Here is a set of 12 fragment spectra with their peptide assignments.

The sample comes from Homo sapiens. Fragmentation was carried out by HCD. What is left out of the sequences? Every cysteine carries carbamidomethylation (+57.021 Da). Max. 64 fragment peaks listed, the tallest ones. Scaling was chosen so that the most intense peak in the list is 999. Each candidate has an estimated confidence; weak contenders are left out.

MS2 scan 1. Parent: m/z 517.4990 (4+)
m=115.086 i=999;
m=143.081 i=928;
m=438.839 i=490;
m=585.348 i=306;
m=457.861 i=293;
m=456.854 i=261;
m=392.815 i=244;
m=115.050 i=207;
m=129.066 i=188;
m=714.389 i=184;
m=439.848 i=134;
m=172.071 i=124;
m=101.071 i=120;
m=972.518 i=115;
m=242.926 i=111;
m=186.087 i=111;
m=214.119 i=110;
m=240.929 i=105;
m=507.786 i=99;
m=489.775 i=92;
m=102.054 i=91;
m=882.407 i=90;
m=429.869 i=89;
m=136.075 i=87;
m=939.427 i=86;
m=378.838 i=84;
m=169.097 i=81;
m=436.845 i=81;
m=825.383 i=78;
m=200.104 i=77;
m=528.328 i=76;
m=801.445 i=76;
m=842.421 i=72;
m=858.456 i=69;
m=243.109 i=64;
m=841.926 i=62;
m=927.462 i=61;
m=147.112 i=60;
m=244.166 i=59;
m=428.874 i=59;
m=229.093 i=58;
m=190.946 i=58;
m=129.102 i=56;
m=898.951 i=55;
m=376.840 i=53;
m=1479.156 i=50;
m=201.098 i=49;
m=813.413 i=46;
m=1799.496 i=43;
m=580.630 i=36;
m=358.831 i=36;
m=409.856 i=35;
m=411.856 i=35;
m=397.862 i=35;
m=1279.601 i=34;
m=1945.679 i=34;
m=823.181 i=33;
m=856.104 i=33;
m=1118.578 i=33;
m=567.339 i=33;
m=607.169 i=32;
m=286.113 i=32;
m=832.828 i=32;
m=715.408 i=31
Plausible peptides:
1. AAAGGGGGGGRYYGGGSEGGRAPK [fairly confident]
Mods: none
Error: -0.4 ppm
Residues whose order the peaks leave open: G4-S17, G20-A22
Marked peaks: immonium E 102.054 | a2 115.086 | y1-18 129.102 | immonium Y 136.075 | b2 143.081 | y1 147.112 | internal GGG 172.071 | internal AGG 186.087 | internal AAG 200.104 | b3 214.119 | internal GGGG 229.093 | internal AGGG 243.109 | y2 244.166 | y5 528.328 | y6 585.348 | y7 714.389

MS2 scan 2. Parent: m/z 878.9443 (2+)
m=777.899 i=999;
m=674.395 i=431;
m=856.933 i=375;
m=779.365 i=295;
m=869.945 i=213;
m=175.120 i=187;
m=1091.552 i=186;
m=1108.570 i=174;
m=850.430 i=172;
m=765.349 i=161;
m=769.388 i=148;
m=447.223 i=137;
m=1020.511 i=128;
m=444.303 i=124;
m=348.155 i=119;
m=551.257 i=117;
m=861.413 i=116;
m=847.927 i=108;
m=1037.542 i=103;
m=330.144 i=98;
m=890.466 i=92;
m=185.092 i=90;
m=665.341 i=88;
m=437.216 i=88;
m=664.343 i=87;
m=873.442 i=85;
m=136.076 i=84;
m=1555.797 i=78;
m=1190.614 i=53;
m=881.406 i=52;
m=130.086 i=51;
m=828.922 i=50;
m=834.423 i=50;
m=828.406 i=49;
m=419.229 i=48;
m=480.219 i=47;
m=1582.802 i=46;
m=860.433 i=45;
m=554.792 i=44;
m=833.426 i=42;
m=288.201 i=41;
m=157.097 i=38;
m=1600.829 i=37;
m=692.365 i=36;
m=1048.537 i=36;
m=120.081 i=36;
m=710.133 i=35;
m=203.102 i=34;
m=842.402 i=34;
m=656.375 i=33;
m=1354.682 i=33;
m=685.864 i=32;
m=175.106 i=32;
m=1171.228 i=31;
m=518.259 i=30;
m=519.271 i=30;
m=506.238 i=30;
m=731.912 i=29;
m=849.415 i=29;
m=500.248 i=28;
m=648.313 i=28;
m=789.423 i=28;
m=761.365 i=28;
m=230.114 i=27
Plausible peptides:
1. TTPSYVAFTDTERLVG [confident]
Mods: none
Error: +3.5 ppm
Residues whose order the peaks leave open: P3-S4, Y5-V6, T11-E12, R13-L14, V15-G16
Marked peaks: immonium F 120.081 | immonium Y 136.076 | y2 175.106 | b2-18 185.092 | b2 203.102 | y8-17(2+) 437.216 | y4 444.303 | y9(2+) 519.271 | y10(2+) 554.792 | y6-18 656.375 | y6 674.395 | y12(2+) 685.864 | y14-17(2+) 769.388 | y14(2+) 777.899 | y7 789.423 | y15(2+) 828.406 | b8-18 849.415 | parent-18(2+) 869.945 | y8-17 873.442 | y8 890.466 | y9-17 1020.511 | y9 1037.542 | y10-17 1091.552 | y10 1108.570 | y11-17 1190.614 | b14 1582.802

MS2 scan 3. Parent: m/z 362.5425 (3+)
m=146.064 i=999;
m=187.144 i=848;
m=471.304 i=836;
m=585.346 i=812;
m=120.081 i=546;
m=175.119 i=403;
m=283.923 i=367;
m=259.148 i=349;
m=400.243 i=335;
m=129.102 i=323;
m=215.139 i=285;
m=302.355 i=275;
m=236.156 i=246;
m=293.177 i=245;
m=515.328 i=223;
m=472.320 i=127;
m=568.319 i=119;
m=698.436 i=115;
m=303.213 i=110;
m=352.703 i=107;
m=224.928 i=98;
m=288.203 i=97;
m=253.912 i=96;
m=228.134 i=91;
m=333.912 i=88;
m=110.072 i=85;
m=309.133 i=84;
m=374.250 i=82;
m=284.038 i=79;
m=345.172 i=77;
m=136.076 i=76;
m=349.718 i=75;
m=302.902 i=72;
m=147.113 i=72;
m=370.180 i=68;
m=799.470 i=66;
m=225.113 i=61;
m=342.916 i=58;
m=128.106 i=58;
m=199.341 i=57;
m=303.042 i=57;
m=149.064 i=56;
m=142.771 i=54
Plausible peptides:
1. (ac)-MLTINPAKR [confident]
Mods: acetylation on the N-terminus
Error: -0.6 ppm
Residues whose order the peaks leave open: M1-L2
Marked peaks: a1 146.064 | y1 175.119 | internal LT-28 187.144 | internal LT 215.139 | internal IN 228.134 | y4(2+) 236.156 | a2 259.148 | y5(2+) 293.177 | y2 303.213 | y6(2+) 349.718 | b3-18 370.180 | y3 374.250 | y7(2+) 400.243 | y4 471.304 | y5-17 568.319 | y5 585.346 | y6 698.436 | y7 799.470

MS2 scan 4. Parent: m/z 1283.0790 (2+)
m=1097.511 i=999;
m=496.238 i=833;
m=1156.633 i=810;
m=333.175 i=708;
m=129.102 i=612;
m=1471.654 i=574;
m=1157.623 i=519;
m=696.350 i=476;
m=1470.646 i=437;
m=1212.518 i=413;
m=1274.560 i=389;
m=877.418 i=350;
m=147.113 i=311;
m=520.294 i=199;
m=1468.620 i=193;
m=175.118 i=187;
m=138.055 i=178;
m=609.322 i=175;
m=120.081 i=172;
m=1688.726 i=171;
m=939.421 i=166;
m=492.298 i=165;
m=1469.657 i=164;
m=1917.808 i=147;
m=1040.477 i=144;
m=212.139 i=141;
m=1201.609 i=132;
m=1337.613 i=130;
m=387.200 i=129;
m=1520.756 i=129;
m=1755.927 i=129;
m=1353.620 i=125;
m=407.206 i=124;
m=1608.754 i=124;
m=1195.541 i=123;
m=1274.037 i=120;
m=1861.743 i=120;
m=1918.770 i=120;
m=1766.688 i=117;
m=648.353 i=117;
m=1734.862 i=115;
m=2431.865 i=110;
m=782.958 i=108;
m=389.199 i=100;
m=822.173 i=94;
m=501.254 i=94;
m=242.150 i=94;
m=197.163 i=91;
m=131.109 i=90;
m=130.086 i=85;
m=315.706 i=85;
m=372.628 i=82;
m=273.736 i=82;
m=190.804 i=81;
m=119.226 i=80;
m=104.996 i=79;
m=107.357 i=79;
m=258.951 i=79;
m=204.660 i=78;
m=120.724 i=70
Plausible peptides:
1. KFMIQGGDFSNQN(deam)GTGGESIYGEK [confident]
Mods: deamidation on N13
Error: -2.1 ppm
Residues whose order the peaks leave open: K1-M3, G6-D8, F9-Q12, T15-E18, G22-E23
Marked peaks: immonium F 120.081 | y1-18 129.102 | y1-17 130.086 | y1 147.113 | internal IQ 242.150 | y3 333.175 | b3-18 389.199 | b3 407.206 | a4 492.298 | y4 496.238 | b4 520.294 | y5 609.322 | b5 648.353 | y6 696.350 | b8 877.418 | y10 1040.477 | y11 1097.511 | y12 1212.518 | parent-17(2+) 1274.560 | b12 1353.620 | y16 1688.726 | y19 1917.808

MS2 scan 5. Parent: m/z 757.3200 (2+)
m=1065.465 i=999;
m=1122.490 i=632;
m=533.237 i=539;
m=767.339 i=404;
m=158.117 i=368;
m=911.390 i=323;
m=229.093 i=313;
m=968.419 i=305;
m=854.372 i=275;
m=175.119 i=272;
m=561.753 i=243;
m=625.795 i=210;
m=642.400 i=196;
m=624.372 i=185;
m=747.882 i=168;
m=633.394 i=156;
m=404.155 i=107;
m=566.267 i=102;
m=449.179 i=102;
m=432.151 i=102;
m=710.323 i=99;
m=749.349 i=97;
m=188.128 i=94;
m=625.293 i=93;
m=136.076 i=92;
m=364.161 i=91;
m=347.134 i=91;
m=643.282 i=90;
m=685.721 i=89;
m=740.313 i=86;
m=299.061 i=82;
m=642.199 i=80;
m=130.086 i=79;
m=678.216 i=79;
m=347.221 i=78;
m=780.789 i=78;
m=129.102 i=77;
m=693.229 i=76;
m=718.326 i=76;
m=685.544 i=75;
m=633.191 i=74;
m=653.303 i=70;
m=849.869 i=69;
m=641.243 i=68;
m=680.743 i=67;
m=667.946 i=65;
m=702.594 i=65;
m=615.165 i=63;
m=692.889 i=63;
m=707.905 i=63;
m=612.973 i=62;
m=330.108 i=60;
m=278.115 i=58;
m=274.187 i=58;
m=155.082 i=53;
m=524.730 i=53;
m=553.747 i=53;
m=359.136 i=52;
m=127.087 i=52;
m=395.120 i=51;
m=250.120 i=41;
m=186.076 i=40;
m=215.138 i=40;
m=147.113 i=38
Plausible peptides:
1. GGNYGPGGSGGSGGYGGR [confident]
Mods: none
Error: -5.8 ppm
Residues whose order the peaks leave open: G1-N3, G13-G17
Marked peaks: internal GP-28 127.087 | immonium Y 136.076 | internal GP 155.082 | y1 175.119 | b3 229.093 | internal NY-28 250.120 | internal NY 278.115 | b5-17 432.151 | b5 449.179 | y13-17(2+) 524.730 | y13(2+) 533.237 | y14(2+) 561.753 | y6 566.267 | y15(2+) 643.282 | y7 653.303 | y8 710.323 | y9 767.339 | y10 854.372 | y11 911.390 | y12 968.419 | y13 1065.465 | y14 1122.490

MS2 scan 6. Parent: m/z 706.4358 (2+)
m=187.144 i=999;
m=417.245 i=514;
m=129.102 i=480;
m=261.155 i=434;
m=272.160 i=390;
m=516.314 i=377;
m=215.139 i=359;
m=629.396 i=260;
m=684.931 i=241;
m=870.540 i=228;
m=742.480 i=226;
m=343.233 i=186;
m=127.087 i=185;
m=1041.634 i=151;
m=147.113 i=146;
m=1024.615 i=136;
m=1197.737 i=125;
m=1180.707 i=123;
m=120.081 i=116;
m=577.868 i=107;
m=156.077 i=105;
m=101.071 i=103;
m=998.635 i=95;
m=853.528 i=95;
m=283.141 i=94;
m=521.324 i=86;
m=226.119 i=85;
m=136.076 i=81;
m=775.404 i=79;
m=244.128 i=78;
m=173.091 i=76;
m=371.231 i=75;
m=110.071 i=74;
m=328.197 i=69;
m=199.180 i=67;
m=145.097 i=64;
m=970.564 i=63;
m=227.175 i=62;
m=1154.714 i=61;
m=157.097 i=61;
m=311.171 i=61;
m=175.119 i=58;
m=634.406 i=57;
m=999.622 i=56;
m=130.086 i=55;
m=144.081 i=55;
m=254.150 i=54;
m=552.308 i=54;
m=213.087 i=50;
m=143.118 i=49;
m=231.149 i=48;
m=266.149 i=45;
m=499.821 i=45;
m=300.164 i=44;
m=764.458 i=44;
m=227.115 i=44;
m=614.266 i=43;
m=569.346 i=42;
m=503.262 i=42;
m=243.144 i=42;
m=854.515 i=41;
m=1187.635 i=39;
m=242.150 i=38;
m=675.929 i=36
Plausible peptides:
1. TLGVK(carb)QLIVGVNK [confident]
Mods: carbamylation on K5
Error: +0.8 ppm
Residues whose order the peaks leave open: T1-L2, G10-V11
Marked peaks: immonium Q 101.071 | y1-18 129.102 | y1-17 130.086 | y1 147.113 | internal GV 157.097 | a2 187.144 | internal LI-28 199.180 | b2 215.139 | internal LI 227.175 | internal QL 242.150 | y2-18 243.144 | y2-17 244.128 | b3-18 254.150 | y2 261.155 | b3 272.160 | internal K(carb)Q 300.164 | internal GVK(carb) 328.197 | a4 343.233 | b4 371.231 | y4 417.245 | y5 516.314 | y9(2+) 521.324 | y6 629.396 | y7 742.480 | y8 870.540 | y9-17 1024.615 | y9 1041.634 | y11-17 1180.707 | y11 1197.737

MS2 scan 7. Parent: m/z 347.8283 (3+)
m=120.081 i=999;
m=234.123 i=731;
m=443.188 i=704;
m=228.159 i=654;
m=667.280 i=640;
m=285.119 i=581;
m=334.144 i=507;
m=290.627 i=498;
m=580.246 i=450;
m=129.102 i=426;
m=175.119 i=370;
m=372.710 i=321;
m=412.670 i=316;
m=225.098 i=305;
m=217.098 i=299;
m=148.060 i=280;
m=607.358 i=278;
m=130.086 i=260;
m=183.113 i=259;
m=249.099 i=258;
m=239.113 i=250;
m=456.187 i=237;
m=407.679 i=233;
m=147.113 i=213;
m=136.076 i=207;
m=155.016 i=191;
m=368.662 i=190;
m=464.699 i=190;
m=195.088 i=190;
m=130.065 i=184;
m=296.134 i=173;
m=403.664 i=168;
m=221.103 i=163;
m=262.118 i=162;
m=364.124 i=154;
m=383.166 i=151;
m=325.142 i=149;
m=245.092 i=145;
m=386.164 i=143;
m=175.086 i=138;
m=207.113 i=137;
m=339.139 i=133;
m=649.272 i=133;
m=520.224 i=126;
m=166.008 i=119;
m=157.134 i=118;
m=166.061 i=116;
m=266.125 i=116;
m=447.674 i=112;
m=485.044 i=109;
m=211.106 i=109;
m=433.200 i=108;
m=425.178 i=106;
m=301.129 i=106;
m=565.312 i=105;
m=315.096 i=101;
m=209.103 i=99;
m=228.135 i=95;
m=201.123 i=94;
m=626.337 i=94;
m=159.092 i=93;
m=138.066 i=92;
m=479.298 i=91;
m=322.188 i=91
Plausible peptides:
1. LNFSHGTHE [confident]
Mods: none
Error: -4.3 ppm
Residues whose order the peaks leave open: none
Marked peaks: immonium F 120.081 | y1 148.060 | b2-17 211.106 | b2 228.135 | y2 285.119 | y5(2+) 290.627 | internal HGT 296.134 | y6-18(2+) 325.142 | y6(2+) 334.144 | internal SHGT 383.166 | y3 386.164 | y7(2+) 407.679 | y4-18 425.178 | y4 443.188 | y8-17(2+) 456.187 | y8(2+) 464.699 | y5 580.246 | y6-18 649.272 | y6 667.280

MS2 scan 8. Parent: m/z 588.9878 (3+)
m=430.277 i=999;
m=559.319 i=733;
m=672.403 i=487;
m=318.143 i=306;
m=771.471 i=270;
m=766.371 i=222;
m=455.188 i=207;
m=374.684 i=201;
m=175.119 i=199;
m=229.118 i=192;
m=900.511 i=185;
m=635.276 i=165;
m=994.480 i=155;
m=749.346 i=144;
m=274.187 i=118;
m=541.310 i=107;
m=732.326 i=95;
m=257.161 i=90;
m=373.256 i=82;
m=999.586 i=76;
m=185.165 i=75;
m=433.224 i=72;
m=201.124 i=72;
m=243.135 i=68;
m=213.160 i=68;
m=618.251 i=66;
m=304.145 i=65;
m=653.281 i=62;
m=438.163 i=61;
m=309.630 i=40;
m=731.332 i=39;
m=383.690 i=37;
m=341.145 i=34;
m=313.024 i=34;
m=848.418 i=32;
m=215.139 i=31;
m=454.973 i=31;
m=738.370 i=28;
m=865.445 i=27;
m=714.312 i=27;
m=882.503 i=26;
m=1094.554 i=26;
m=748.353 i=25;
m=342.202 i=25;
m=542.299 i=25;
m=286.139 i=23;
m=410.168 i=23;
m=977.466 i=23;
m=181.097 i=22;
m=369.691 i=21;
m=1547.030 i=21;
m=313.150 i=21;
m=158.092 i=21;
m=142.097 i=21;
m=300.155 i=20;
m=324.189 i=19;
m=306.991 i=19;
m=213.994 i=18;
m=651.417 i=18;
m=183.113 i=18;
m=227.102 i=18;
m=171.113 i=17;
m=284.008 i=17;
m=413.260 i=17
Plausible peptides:
1. PENNPTLVEVLEGVVR [confident]
Mods: none
Error: -0.1 ppm
Residues whose order the peaks leave open: P1-E2, P5-T6
Marked peaks: y1-17 158.092 | y1 175.119 | internal LV-28 185.165 | internal VE-28 201.124 | internal LV 213.160 | internal TL 215.139 | b2 227.102 | internal VE 229.118 | internal LE 243.135 | y2-17 257.161 | y2 274.187 | internal EGV 286.139 | internal LEG 300.155 | a3 313.150 | internal LVE-18 324.189 | b3 341.145 | internal LVE 342.202 | y3 373.256 | y4 430.277 | b4-17 438.163 | b4 455.188 | y5-18 541.310 | y5 559.319 | b6-18 635.276 | b6 653.281 | y6 672.403 | b7-17 749.346 | b7 766.371 | y7 771.471 | b8-17 848.418 | b8 865.445 | y8-18 882.503 | y8 900.511 | b9 994.480 | y9 999.586

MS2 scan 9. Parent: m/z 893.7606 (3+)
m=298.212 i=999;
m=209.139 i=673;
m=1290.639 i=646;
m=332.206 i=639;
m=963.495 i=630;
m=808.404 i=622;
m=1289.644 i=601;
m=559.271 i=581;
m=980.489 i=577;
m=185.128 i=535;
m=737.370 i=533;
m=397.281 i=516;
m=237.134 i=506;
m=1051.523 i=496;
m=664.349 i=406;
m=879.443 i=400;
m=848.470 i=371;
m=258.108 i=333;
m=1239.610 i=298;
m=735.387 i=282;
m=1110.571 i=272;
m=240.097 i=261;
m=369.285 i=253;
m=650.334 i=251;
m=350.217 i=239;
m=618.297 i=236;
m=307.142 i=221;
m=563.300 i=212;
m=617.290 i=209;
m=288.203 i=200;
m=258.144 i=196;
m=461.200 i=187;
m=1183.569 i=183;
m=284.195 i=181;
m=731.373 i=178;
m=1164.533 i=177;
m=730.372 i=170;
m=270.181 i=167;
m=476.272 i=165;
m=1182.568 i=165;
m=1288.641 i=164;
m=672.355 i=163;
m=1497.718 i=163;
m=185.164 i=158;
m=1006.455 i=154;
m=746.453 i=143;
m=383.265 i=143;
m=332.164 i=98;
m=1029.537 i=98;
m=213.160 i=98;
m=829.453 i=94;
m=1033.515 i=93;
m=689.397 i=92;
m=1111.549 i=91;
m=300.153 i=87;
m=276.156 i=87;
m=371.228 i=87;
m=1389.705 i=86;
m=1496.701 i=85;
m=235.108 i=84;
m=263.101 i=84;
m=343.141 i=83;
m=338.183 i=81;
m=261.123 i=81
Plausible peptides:
1. KLCYVALDFEQEMATAASSSSLEK picked at isotope +1 [fairly confident]
Mods: only the fixed ones
Residues whose order the peaks leave open: K1-V5, Q11-E12, S21-L22, E23-K24
Marked peaks: y2-18 258.144 | y2 276.156 | internal VAL 284.195 | internal ALD 300.153 | y3-18 371.228 | y4 476.272 | y5 563.300 | y6 650.334 | b5 664.349 | b6 735.387 | y7 737.370 | y8 808.404 | b7 848.470 | y9 879.443 | b8 963.495 | y10 980.489 | b18-17(2+) 1006.455 | y11-18 1033.515 | y11 1051.523 | b9 1110.571 | y12 1182.568 | y12 iso1 1183.569 | b10 1239.610 | b12 1496.701

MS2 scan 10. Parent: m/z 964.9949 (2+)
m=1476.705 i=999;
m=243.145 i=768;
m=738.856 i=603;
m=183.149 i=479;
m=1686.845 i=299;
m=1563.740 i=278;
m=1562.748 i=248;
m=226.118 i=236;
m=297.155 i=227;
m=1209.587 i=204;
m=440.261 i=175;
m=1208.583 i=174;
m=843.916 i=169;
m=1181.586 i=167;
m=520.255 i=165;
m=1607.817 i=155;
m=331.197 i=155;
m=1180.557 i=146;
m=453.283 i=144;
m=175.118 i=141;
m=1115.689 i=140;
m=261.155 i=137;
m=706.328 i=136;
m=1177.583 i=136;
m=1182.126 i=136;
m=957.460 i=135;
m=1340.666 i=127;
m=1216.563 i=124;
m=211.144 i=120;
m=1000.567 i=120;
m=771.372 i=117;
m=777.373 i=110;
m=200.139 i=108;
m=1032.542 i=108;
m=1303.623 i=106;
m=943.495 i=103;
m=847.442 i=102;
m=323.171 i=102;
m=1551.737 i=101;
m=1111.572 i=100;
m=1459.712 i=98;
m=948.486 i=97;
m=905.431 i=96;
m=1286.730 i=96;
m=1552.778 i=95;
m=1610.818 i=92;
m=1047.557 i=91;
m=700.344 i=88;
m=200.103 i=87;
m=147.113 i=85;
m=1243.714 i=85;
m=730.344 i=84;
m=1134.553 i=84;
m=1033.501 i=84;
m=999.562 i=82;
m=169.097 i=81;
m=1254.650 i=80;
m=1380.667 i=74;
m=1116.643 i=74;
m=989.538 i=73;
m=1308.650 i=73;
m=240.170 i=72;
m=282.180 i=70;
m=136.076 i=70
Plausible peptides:
1. (carb)-AKPIPAQFQQAWMQNK [confident]
Mods: carbamylation on the N-terminus
Error: +1.3 ppm
Residues whose order the peaks leave open: A1-K2, P3-I4, P5-Q7, F8-Q9, M13-Q14
Marked peaks: y1 147.113 | internal PA 169.097 | internal PI-28 183.149 | internal AQ 200.103 | internal PI 211.144 | b2-17 226.118 | b2 243.145 | y2 261.155 | internal IPA 282.180 | internal PAQ 297.155 | b3-17 323.171 | b4 453.283 | y4 520.255 | internal PAQFQQ 700.344 | y5 706.328 | y12-17(2+) 730.344 | y12(2+) 738.856 | y6 777.373 | y7 905.431 | y9 1180.557 | y12 1476.705 | y14 1686.845

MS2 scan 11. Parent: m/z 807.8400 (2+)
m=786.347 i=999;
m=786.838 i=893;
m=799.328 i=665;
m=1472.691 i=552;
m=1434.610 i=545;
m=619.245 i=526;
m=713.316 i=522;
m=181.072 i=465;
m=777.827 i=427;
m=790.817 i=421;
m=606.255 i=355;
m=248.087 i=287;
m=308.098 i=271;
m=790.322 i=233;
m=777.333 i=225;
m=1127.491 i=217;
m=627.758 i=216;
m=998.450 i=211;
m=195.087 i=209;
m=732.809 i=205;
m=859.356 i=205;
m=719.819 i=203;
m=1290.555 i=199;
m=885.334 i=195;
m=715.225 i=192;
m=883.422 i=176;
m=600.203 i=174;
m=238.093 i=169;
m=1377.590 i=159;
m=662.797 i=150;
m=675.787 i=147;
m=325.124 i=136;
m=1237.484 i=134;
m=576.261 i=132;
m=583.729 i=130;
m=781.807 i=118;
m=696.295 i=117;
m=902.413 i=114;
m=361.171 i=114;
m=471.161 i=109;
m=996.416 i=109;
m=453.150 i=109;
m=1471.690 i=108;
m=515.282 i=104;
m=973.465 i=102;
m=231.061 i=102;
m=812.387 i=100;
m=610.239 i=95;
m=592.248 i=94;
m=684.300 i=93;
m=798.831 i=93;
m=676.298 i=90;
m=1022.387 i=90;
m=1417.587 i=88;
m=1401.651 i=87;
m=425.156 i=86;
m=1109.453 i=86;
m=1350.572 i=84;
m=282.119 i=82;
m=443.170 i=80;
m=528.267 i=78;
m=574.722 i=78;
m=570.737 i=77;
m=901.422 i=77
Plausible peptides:
1. (carb)-HGSYEDAVHSGALND [confident]
Mods: carbamylation on the N-terminus
Error: -3.2 ppm
Residues whose order the peaks leave open: S10-A12, N14-D15
Marked peaks: b1 181.072 | y2-17 231.061 | b2 238.093 | y2 248.087 | internal HSG 282.119 | b3 325.124 | y3 361.171 | y6 576.261 | b12(2+) 627.758 | b13(2+) 684.300 | y7-17 696.295 | y7 713.316 | b14-17(2+) 732.809 | parent-18(2+) 798.831 | parent-17(2+) 799.328 | y8 812.387 | y9 883.422 | y10 998.450 | y11 1127.491 | y12 1290.555 | y13 1377.590 | y14-17 1417.587 | y14 1434.610

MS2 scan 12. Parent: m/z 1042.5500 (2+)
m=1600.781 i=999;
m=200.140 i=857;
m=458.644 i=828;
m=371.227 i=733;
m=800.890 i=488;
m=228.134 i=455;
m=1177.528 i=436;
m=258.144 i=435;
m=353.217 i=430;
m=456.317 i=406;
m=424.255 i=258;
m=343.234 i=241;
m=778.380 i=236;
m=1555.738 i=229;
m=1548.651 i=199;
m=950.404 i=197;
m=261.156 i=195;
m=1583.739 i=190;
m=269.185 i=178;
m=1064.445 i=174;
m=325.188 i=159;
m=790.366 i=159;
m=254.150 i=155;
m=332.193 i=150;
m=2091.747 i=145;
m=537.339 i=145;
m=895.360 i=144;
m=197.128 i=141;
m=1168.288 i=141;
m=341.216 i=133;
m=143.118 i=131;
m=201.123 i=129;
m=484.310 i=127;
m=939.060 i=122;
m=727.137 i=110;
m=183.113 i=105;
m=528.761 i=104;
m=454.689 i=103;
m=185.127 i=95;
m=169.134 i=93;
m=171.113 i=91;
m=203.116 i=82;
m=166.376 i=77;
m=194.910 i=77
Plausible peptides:
1. ISLGLPVGAVINCADNTGAKN [fairly confident]
Mods: only the fixed ones
Error: +5.9 ppm
Residues whose order the peaks leave open: I1-S2, L3-G4, P6-V10, A14-G18, K20-N21
Marked peaks: internal LG-28 143.118 | internal PV-28 169.134 | internal LG 171.113 | b2-18 183.113 | internal PV 197.128 | internal AK 200.140 | b2 201.123 | internal IN 228.134 | internal PVG 254.150 | internal SLG 258.144 | y2 261.156 | internal PVGA 325.188 | y3 332.193 | internal GAVI 341.216 | a4 343.234 | b4-18 353.217 | b4 371.227 | internal PVGAV 424.255 | a5 456.317 | b5 484.310 | internal PVGAVI 537.339 | y8 790.366 | y16(2+) 800.890 | y9 950.404 | y10 1064.445 | y11 1177.528 | y16-17 1583.739 | y16 1600.781